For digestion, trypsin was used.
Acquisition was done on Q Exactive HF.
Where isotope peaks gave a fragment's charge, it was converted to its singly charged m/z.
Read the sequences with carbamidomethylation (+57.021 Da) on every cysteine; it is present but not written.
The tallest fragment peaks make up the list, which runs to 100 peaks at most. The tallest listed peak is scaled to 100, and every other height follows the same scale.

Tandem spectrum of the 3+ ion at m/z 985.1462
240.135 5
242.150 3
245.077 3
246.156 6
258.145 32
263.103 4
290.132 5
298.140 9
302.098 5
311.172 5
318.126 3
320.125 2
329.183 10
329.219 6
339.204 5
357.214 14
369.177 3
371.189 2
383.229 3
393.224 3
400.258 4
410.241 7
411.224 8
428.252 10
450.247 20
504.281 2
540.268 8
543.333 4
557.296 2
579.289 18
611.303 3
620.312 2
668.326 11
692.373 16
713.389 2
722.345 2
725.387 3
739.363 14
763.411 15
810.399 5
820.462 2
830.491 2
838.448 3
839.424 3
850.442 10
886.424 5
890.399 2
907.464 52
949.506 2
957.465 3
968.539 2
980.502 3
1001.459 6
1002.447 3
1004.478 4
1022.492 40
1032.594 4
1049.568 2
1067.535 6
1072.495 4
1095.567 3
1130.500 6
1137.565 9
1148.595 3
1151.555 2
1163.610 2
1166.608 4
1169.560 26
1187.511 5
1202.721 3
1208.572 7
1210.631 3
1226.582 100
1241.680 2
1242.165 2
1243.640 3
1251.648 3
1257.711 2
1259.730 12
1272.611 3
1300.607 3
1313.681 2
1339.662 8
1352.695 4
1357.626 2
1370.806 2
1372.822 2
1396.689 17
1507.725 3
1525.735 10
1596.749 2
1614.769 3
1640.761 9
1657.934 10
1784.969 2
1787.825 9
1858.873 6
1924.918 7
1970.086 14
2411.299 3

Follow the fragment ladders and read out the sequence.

In neutral form, the 3+ precursor at m/z 985.1462 has a mass of 2952.417 Da.

Beginning at water plus a proton (19.018), read the y ions from the C-terminus:
y2 246.156: +227.138 = maybe A + R, or L/I + N, or Q + V; order not shown
y3 393.224: +147.068 = F
y4 450.247: +57.023 = G
y5 579.289: +129.042 = E
y6 692.373: +113.084 = L/I
y7 763.411: +71.038 = A
y8 850.442: +87.031 = S
y9 907.464: +57.022 = G
y10 1022.492: +115.028 = D
y11 1169.560: +147.068 = F
y12 1226.582: +57.022 = G
y13 1339.662: +113.080 = L/I
y14 1396.689: +57.027 = G
y15 1525.735: +129.046 = E
y16 1640.761: +115.026 = D
y17 1787.825: +147.064 = F
y18 1858.873: +71.048 = A
Step from the final y ion to the whole peptide (MH+): 1094.55 = residues not identified by this step

b series, read from the N-terminus, beginning at a proton (1.007):
b? 258.145: +257.138 = maybe E + K, or R + T; order not shown
b? 357.214: +99.069 = V
b? 428.252: +71.038 = A
b? 725.387: +297.135 = residues not identified by this step
b? 1095.567: +370.180 = residues not identified by this step
b? 1166.608: +71.041 = A
b? 1313.681: +147.073 = F
b? 1614.769: +301.088 = maybe D + W; order not shown

The steps fix [257.138]VA[297.135][370.180]AFDEGLGFDGSALEGF[227.138], where a mass stands for residues that they leave open. Any L could be I.

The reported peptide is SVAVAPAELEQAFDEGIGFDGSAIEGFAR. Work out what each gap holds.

The gap of 257.138 is SVA, calculated 257.138.
The gap of 297.135 is PAE, calculated 297.132.
The gap of 370.180 is LEQ, calculated 370.185.
The gap of 227.138 is AR, calculated 227.138.
Total: 2952.414 Da calculated, 2952.417 Da from the precursor.

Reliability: 99%
Peak identities:
y2: 246.156
y3: 393.224
y4: 450.247
y5: 579.289
y6: 692.373
y7: 763.411
y8: 850.442
y9: 907.464
y10: 1022.492
y11: 1169.560
y12: 1226.582
y13: 1339.662
y14: 1396.689
y15: 1525.735
y16: 1640.761
y17: 1787.825
y18: 1858.873
b3: 258.145
b4: 357.214
b5: 428.252
b8: 725.387
b11: 1095.567
b12: 1166.608
b13: 1313.681
b16: 1614.769
y10-H2O: 1004.478
y11-H2O: 1151.555
y12-H2O: 1208.572
y15-H2O: 1507.725
b3-H2O: 240.135
b4-H2O: 339.204
b5-H2O: 410.241
b9-H2O: 820.462
b10-H2O: 949.506
b12-H2O: 1148.595
b16-H2O: 1596.749
a4: 329.219
a5: 400.258
AVA internal: 242.150
DE internal: 245.077
FD internal: 263.103
PAE internal: 298.140
DEG internal: 302.098
GFD internal: 320.125
GSAI internal: 329.183
APAE internal: 369.177
PAEL internal: 411.224
PAELE internal: 540.268
PAELEQ internal: 668.326